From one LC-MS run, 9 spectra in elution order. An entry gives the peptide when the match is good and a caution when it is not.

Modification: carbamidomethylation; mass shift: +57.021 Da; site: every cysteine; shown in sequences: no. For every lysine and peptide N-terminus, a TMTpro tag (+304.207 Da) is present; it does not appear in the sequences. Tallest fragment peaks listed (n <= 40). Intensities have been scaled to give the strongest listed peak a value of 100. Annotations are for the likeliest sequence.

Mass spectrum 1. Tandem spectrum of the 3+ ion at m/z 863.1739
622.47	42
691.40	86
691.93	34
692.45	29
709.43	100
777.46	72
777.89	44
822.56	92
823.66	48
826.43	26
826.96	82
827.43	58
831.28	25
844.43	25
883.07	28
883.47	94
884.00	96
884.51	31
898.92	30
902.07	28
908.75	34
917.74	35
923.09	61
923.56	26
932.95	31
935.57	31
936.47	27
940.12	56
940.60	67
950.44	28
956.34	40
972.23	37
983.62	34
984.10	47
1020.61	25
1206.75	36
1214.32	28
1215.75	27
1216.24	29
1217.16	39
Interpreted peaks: y4 (709.43), b11^2+ (884.00), y5 (822.56), b10^2+ (826.96), b9^2+ (777.46), b12^2+ (940.12), y5 13C (823.66), y3 (622.47), y9 (1206.75), b13^2+ (983.62), y6 (935.57), y13^2+ (826.43)
Peptide candidates:
1) SLKEISDGDVIISGNK (confidence 90%)
Molecular formula: C95[13C]21H198N22[15N]6O36
Theoretical neutral mass: 2586.5050 Da
Bond coverage: 7 of 15

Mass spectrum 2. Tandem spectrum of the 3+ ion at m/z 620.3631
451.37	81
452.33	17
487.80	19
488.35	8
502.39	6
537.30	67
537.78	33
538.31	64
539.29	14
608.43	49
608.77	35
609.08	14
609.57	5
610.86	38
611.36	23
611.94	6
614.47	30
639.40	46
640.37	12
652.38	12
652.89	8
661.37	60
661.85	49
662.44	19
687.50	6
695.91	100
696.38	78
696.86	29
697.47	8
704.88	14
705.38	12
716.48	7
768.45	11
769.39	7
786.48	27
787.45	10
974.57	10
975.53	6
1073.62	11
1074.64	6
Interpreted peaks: b10-H2O^2+ (695.91), y1 (451.37), b7^2+ (537.30), b9^2+ (661.37), y3 (639.40), b8^2+ (610.86), prec-H2O^3+ (614.47), y4 (786.48), b6^2+ (487.80), y1 13C (452.33), b10^2+ or y10-H2O^2+ (704.88), b9-H2O^2+ (652.38), y3 13C (640.37), y4-H2O (768.45), b7 (1073.62), b6 (974.57), y4 13C (787.45), b4 (716.48), b6 13C (975.53), b7 13C (1074.64)
Peptide candidates:
1) QLGIEEVFTSK (confidence 99%)
Molecular formula: C72[13C]14H141N15[15N]4O25
Theoretical neutral mass: 1858.0697 Da
Bond coverage: 6 of 10

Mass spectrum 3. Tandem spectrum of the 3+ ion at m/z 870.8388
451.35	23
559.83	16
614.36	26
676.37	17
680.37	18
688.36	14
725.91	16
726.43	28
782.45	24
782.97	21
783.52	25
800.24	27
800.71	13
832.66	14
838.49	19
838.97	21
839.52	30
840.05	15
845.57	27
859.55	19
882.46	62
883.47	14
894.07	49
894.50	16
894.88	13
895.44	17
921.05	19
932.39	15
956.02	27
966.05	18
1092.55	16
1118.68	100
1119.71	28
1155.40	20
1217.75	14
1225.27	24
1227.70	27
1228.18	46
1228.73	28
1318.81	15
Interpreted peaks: y7 (1118.68), b5 (882.46), y7 13C (1119.71), y1 (451.35), b3 (680.37), y15^2+ (966.05), y3-H2O (676.37), y7^2+ (559.83), b7 (1092.55), y9 (1318.81), b5 13C (883.47), b10-H2O^2+ (688.36), y8 (1217.75)
Peptide candidates:
1) LFDSDPITVTVPVEVSRK (confidence 90%)
Molecular formula: C106[13C]14H198N24[15N]4O35
Theoretical neutral mass: 2609.4925 Da
Bond coverage: 7 of 17

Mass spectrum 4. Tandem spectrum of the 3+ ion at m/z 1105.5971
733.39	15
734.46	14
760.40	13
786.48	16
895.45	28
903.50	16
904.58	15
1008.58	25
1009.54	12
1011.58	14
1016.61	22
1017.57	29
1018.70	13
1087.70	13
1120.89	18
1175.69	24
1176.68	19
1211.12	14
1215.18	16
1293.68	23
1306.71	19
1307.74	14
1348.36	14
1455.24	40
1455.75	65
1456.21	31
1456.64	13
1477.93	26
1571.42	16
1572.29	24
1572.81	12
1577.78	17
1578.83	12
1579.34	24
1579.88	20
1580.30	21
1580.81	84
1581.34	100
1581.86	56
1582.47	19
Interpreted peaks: y25^2+ (1455.75), b6 (895.45), b7 (1008.58), b9 or b20^2+ (1293.68), b13 (1579.88), y7 (786.48), y17^2+ (1011.58), y20^2+ (1211.12), b7 13C (1009.54)
Peptide candidates:
1) TPSAAYLWVGTGASEAEKTGAQELLR (confidence 90%)
Molecular formula: C135[13C]14H238N34[15N]4O46
Theoretical neutral mass: 3313.7804 Da
Bond coverage: 6 of 25

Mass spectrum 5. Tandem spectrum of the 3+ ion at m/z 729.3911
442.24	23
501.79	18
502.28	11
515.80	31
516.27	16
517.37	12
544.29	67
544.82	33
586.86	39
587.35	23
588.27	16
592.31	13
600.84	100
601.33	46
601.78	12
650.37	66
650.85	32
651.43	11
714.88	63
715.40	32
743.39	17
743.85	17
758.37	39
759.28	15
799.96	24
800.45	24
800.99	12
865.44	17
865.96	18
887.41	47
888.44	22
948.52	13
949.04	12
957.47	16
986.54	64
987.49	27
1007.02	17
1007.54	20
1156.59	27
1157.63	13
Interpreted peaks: no assignments
Peptide candidates: no reliable match

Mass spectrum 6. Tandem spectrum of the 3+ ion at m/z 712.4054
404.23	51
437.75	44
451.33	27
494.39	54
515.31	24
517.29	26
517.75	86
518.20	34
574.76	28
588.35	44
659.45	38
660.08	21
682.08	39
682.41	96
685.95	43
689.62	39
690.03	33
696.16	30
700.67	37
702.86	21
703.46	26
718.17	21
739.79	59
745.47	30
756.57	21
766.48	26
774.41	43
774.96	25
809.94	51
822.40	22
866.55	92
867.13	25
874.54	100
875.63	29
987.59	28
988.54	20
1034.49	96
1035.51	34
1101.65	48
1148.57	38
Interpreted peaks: b5 (874.54), y9 (1034.49), b13^2+ (866.55), y9^2+ (517.75), y3 (404.23), b12^2+ (809.94), b7 (1101.65), y5 (588.35), b11^2+ (774.41), y6 (659.45), y10 (1148.57), y9 13C (1035.51), y12^2+ (696.16), b4 (745.47), b5 13C (875.63), y10^2+ (574.76), b6 (987.59), y4 (517.29), y7 (822.40), b6 13C (988.54)
Peptide candidates:
1) LLTIEINPDYAAITQR (confidence 99%)
Molecular formula: C90[13C]7H160N22[15N]2O29
Theoretical neutral mass: 2134.1959 Da
Bond coverage: 9 of 15

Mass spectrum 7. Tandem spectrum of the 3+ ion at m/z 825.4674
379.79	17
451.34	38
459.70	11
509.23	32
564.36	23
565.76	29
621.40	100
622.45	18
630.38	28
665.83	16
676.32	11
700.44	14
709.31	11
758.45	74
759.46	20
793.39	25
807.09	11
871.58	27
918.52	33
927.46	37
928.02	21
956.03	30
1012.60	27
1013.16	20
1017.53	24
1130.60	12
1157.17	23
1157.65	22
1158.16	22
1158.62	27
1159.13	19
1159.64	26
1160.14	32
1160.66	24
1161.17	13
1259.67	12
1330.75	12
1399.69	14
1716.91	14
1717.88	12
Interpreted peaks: y3 (621.40), y4 (758.45), y1 (451.34), b13^2+ (927.46), b5 (918.52), b6^2+ (509.23), b14^2+ (956.03), b7^2+ (565.76), b8^2+ (630.38), y5 (871.58), b11-H2O^2+ (793.39), b6 (1017.53), y2 (564.36), y4 13C (759.46), y3 13C (622.45), y4^2+ (379.79), b9^2+ (665.83), b12 (1716.91), b10-H2O^2+ (700.44), b10-H2O (1399.69), b7 (1130.60), b8 (1259.67), b9 (1330.75), b12 13C (1717.88), b10^2+ (709.31), b3 (676.32), b5^2+ (459.70)
Peptide candidates:
1) ENQLEVLEASWLHGLK (confidence 99%)
Molecular formula: C100[13C]14H182N24[15N]4O32
Theoretical neutral mass: 2473.3826 Da
Bond coverage: 12 of 15

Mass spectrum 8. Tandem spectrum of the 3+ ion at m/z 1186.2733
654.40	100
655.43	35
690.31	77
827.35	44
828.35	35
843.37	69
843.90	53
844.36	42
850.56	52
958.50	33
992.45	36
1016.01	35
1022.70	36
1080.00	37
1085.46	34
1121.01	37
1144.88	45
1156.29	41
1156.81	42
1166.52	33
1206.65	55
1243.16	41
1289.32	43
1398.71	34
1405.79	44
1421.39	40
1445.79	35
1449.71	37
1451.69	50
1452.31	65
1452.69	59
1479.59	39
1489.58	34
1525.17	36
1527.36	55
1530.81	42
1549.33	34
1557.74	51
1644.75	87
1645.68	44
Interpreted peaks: no assignments
Peptide candidates: not identified

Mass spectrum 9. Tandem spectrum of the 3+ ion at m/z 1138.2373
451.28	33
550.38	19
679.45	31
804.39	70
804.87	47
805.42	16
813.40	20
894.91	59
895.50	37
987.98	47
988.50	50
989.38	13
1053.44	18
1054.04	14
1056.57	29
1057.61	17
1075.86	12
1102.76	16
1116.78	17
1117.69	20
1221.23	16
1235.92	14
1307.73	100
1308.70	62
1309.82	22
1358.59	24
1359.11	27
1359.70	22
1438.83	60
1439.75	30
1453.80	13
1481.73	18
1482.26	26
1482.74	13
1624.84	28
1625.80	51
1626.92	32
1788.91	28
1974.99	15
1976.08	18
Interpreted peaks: b8 (1307.73), b8 13C (1308.70), b9 (1438.83), y11^2+ (987.98), y1 (451.28), b9 13C (1439.75), b6^2+ (550.38), y12^2+ (1053.44), b19^2+ (1481.73), y11 13C (1976.08), y11 (1974.99)
Peptide candidates:
1) DLRLCHAHMTCHCGEEAM[Oxidation]KK (confidence 60%)

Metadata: The sample was taken from Macaca mulatta. Sample conditions: run type: fraction series; material: seminal fluid; mixed conditions: pre-THC, moderate THC, heavy THC and post-discontinuation samples plus pooled reference. Proteolysis was carried out with trypsin. Instrument for these spectra: Orbitrap Fusion. Fragment m/z values are accurate only to about 0.5.